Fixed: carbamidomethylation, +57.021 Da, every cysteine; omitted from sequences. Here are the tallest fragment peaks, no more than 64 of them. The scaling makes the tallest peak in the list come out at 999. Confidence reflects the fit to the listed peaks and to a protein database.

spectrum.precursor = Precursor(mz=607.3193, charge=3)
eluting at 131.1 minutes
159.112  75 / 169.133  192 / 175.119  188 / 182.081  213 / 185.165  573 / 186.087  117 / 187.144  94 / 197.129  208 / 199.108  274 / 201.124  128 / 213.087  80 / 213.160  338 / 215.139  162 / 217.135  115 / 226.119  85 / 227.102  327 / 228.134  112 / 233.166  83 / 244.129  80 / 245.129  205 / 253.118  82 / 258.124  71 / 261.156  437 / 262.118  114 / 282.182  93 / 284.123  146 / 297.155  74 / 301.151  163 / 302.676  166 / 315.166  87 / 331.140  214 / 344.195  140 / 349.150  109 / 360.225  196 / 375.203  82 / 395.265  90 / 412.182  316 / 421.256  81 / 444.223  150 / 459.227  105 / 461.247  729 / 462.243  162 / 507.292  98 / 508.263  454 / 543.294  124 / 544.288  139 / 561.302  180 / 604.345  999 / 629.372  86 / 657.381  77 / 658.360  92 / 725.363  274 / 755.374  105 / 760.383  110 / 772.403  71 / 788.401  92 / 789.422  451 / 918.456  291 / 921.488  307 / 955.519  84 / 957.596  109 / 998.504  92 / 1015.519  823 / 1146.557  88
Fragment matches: y2 +NK 261.156, y4 +FV 507.292, y5 +P 604.345, y5++ 302.676, y7 +GQ 789.422, y8 +E 918.456, y9 +P 1015.519, y9++ 508.263, y10 +M 1146.557, b2 +VL 213.160, b3 +F 360.225, b5 +NS 561.302, y2-NH3 244.129, y7-NH3 772.403, b5-H2O 543.294, b7-NH3 788.401, a2 185.165, int GQ 186.087, int PE-CO 199.108, int SI 201.124, int IM-CO 217.135, int QP 226.119, int PE 227.102, int IM 245.129, int FN 262.118, int PEG 284.123, int NSI-H2O 297.155, int NSI 315.166, int FNS-H2O 331.140, int PFV 344.195, int FNS 349.150, int LFN 375.203, int PEGQ 412.182
Top hit: VLFNSIMPEGQPFVNK, confident
Mods: none
Molecular formula: C84H130N20O23S
Precursor error: +1.2 ppm
Share of listed intensity explained: 63%
Cleavages seen: 10 of 15
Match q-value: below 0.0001
Protein's organism: Aquifex aeolicus
Neutral mass: 1818.936 Da

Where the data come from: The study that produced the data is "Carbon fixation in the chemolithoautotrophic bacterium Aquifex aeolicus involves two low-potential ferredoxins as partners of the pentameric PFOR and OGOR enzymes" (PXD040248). Origin (species): Aquifex aeolicus. The proteins were cleaved with trypsin. Acquired on Q Exactive with HCD.